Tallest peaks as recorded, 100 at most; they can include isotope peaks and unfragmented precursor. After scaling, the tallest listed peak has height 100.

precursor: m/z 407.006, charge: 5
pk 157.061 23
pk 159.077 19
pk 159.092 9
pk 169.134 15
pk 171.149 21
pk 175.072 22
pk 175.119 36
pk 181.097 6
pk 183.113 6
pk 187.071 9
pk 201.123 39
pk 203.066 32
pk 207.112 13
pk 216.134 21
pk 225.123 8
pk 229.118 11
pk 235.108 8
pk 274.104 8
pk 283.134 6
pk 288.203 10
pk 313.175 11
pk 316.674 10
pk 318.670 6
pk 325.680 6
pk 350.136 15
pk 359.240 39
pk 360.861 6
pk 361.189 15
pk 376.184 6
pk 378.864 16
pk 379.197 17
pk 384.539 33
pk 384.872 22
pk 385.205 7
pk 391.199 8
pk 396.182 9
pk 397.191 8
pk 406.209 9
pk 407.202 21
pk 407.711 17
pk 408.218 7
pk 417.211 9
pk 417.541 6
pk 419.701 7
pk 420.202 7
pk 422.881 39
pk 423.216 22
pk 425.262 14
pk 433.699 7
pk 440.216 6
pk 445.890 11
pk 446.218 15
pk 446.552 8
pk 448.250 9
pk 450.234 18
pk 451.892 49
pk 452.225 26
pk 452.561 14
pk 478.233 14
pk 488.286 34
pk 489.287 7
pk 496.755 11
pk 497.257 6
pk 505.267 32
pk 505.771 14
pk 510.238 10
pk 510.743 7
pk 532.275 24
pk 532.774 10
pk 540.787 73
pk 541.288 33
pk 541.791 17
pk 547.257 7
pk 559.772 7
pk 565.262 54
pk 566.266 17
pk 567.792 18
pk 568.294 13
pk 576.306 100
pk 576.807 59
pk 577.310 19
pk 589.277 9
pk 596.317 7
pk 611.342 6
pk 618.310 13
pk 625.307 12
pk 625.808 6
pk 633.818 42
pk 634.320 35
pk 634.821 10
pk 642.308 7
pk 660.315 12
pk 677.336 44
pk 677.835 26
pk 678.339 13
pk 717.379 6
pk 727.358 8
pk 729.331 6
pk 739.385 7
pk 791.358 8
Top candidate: SKYADLSDAANRNHEALR
Certainty: 0.99
Other candidates: none
Modifications: none; Molecular formula: C84H135N29O30; Monoisotopic mass: 2029.9930 Da; Explained intensity: 77%; Bond coverage: 16 of 17; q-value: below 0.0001; Order not shown by the fragments: S1-K2
Peaks accounted for:
y1+ +R 175.119
y2+ +L 288.203
y3+ +A 359.240
y4+ +E 488.286
y5++ +H 313.175
y6+ +N 739.385
y7++ +R 448.250
y8++ +N 505.267
y9++ +A 540.787
y9+++ 360.861
y10++ +A 576.306
y10+++ 384.539
y11++ +D 633.818
y11+++ 422.881
y12++ +S 677.336
y12+++ 451.892
b2+ +SK 216.134
b3+ +Y 379.197
b4+ +A 450.234
b5+ +D 565.262
b5++ 283.134
y8-NH3++ 496.755
y9-NH3++ 532.275
y10-NH3++ 567.792
y11-NH3++ 625.307
b3-H2O+ 361.189
b3-H2O++ 181.097
int. AD-CO 159.077
int. SD-CO 175.072
int. LS-H2O 183.113
int. AD 187.071
int. LS 201.123
int. SD 203.066
int. YA-CO 207.112
int. DL 229.118
int. YA 235.108
int. SDA 274.104
int. YAD 350.136
int. KYAD 478.233
y10+++ 13C 384.872
y10+++ 13C2 385.205
y11+++ 13C 423.216
y12+++ 13C 452.225
y12+++ 13C2 452.561
y4+ 13C 489.287
y8-NH3++ 13C 497.257
y8++ 13C 505.771
y9-NH3++ 13C 532.774
y9++ 13C 541.288
y9++ 13C2 541.791
b5+ 13C 566.266
y10-NH3++ 13C 568.294
y10++ 13C 576.807
y10++ 13C2 577.310
y11-NH3++ 13C 625.808
y11++ 13C 634.320
y11++ 13C2 634.821
y12++ 13C 677.835
y12++ 13C2 678.339

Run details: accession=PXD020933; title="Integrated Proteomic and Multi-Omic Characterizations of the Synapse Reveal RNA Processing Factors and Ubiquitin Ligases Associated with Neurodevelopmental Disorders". The study's record names Homo sapiens and Mus musculus. The study maps the composition of the excitatory synapse by proteomics of postsynaptic density (PSD) preparations from human iPSC-derived induced neurons and third-trimester fetal human cortex. It also maps the interactors of the neurodevelopmental disorder proteins CUL3 and DDX3X by immunoprecipitation from adult mouse cortex, with IgG as control. Conditions of this sample: strain: hiPSC-derived induced neurons; material: induced neurons; time: 3 weeks; extract: postsynaptic density fraction. Enzyme: trypsin. MS instrument: Q Exactive | fragmentation: HCD.